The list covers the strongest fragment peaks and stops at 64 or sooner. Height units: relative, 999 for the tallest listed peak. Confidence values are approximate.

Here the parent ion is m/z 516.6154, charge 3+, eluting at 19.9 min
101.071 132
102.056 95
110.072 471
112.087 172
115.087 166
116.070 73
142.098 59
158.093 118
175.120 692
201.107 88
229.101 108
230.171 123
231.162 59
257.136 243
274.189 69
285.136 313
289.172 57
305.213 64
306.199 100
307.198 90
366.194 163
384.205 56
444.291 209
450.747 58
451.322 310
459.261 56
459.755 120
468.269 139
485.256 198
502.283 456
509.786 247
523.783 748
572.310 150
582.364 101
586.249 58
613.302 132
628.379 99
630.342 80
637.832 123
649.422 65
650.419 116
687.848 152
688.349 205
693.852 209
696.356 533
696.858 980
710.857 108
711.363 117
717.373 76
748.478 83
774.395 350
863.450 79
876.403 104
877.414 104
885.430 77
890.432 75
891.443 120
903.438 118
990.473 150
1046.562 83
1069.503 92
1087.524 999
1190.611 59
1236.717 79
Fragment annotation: y1 +R (175.120); y2 +V (274.189); y4 +PM (502.283); y5 +Q (630.342); y6 +S (717.373); y7 +G (774.395); y8 +E (903.438); y9 +S (990.473); y10 +P (1087.524); b1^2+ +(tmtpro)-R (231.162); b6^2+ (459.755); b7 +Q (1046.562); b7^2+ (523.783); b8^2+ +P (572.310); b9^2+ +M (637.832); y1-NH3 (158.093); y4-NH3 (485.256); y8-H2O (885.430); b3-NH3 (628.379); b6-H2O^2+ (450.747); int(PM-CO) (201.107); int(PM) (229.101); int(PSEGSQ) (586.249); Imm-Q (101.071); Imm-E (102.056); Imm-R-NH3 (112.087); intact tag (305.213)
Potential peptides:
#1 (tmtpro)-RPSEGSQPMVR - 0.99
Mods: a TMTpro tag on the N-terminus
Monoisotopic mass: 1546.8211 Da
Intensity explained: 46%
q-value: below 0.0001
Organism: Mus musculus

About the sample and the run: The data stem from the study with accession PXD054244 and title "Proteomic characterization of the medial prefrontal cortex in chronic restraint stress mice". Organism: Mus musculus. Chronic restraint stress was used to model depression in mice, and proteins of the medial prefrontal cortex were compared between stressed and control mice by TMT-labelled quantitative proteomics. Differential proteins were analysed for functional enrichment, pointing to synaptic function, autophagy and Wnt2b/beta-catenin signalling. Proteolysis: trypsin. Measured on Orbitrap Fusion Lumos.